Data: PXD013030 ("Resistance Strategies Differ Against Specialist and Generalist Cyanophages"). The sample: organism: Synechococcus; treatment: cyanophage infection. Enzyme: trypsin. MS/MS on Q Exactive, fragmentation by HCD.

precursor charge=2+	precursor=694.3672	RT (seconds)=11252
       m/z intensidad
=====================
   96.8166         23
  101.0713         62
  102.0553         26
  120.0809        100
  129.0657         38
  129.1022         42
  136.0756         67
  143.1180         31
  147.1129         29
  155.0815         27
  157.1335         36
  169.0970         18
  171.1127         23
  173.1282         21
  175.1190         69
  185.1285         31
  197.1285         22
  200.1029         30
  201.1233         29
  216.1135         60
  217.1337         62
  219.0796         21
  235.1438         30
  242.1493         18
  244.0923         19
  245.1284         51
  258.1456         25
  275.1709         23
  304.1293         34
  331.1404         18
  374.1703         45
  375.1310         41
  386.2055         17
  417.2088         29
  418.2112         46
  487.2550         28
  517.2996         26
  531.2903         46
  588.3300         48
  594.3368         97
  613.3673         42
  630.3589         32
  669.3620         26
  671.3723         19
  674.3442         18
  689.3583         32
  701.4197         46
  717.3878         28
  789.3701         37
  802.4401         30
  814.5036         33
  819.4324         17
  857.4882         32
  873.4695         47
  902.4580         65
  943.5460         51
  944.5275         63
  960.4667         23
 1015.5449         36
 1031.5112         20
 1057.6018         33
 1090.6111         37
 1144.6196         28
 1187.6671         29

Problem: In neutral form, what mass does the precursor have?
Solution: Taking the proton mass 1.00728 off the m/z and then multiplying by 2 gives 1386.720 Da.

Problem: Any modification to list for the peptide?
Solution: Yes, the peptide is modified: carbamidomethylation on the N-terminus.

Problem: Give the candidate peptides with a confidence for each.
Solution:
1) [Carbamidomethyl]-WSLAALTGEVQR, strong, 85%

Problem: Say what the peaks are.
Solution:
101.07,Q immonium
102.06,E immonium
175.12,y1
216.11,a1
331.14,b2
531.29,y4
689.36,y6
802.44,y7
873.47,y8
944.53,y9
1057.60,y10
1144.62,y11

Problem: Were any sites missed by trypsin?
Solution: Missed cleavages: none.

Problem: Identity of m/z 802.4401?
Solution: It is y7 at m/z 802.4401: the last 7 residues (LTGEVQR), charge 1+.

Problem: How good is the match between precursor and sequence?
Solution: With a calculated m/z of 694.3701, the error comes to -4.1 ppm.